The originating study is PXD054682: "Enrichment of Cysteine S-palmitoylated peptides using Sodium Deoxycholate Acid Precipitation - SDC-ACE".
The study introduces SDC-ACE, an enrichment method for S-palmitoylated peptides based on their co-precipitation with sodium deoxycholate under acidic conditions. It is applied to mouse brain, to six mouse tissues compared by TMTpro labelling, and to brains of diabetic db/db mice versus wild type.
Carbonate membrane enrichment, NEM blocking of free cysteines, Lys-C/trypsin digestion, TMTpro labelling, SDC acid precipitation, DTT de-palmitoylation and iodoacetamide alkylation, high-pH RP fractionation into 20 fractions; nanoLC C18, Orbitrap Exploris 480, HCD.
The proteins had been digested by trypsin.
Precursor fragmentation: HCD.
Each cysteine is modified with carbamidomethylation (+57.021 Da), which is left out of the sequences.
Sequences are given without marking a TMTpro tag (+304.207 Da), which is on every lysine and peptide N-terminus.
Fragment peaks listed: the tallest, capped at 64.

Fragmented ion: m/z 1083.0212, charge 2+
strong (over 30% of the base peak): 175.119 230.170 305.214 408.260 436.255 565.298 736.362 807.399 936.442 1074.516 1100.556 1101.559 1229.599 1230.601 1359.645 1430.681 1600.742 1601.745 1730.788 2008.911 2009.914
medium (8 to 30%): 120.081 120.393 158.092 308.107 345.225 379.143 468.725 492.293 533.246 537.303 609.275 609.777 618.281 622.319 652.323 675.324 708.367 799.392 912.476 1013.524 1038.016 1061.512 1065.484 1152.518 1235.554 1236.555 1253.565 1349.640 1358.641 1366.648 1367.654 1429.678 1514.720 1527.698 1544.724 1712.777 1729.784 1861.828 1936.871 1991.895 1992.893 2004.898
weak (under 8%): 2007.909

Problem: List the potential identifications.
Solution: MEGNAEESTLFCFAVR (0.99)

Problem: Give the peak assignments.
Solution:
120.081,imm. F
158.092,y_1-NH3
175.119,y_1
305.214,cleaved tag
308.107,int. FC
345.225,y_3
379.143,int. CFA
408.260,a_1
436.255,b_1
492.293,y_4
537.303,a_2
565.298,b_2
622.319,b_3
652.323,y_5
708.367,a_4
736.362,b_4
799.392,y_6
807.399,b_5
912.476,y_7
936.442,b_6
1013.524,y_8
1065.484,b_7
1074.516,parent-NH3^2+
1100.556,y_9
1101.559,y_9 isotope
1152.518,b_8
1229.599,y_10
1230.601,y_10 isotope
1235.554,b_9-H2O
1236.555,b_9-H2O isotope
1253.565,b_9
1358.641,y_11
1366.648,b_10
1367.654,b_10 isotope
1429.678,y_12
1600.742,y_14
1729.784,y_15

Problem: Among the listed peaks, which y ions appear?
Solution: y1, y3, y4, y5, y6, y7, y8, y9, y10, y11, y12, y14 and y15.